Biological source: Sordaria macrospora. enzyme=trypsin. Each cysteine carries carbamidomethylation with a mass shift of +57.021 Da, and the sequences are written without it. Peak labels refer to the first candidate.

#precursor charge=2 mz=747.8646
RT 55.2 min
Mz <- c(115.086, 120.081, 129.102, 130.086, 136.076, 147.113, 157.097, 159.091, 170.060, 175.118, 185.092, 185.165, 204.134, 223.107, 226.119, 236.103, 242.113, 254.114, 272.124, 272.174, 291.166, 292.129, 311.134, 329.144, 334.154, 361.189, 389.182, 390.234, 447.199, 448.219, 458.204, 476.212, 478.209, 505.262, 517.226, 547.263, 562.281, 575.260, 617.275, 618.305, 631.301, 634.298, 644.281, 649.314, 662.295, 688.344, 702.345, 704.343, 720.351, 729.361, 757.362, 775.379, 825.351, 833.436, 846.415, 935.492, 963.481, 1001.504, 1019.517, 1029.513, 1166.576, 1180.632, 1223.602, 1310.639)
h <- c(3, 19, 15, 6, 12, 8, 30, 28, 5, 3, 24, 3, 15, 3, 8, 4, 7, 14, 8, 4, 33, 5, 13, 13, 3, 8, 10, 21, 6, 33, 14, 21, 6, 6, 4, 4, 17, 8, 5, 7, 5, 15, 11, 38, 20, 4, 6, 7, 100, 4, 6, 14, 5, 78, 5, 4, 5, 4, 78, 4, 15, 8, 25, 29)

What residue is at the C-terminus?
Lysine [K].

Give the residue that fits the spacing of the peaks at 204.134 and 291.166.
The interval measures 87.032 and matches serine (S), residue mass 87.032.

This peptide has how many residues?
15 residues.

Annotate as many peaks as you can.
{"F immonium": 120.08, "y1-18": 129.10, "y1-17": 130.09, "y1": 147.11, "a2": 157.10, "W immonium": 159.09, "b2": 185.09, "y2": 204.13, "int PSG": 242.11, "b3-18": 254.11, "b3": 272.12, "y3": 291.17, "int SGF": 292.13, "b4-18": 311.13, "b4": 329.14, "int FW": 334.15, "int PSGF": 389.18, "y4": 390.23, "a5": 448.22, "b5-18": 458.20, "b5": 476.21, "int SGFW": 478.21, "y5": 505.26, "y6": 562.28, "int PSGFW": 575.26, "y7-18": 631.30, "a6": 634.30, "b6-18": 644.28, "y7": 649.31, "b6": 662.30, "int PSGFWI": 688.34, "y8-18": 702.35, "y14^2": 704.34, "y8": 720.35, "b7-18": 757.36, "b7": 775.38, "y9": 833.44, "b8": 846.42, "y10-18": 1001.50, "y10": 1019.52, "y11": 1166.58, "y12": 1223.60, "y13": 1310.64}

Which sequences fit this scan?
SPSGFWIASGDVSGK [0.99]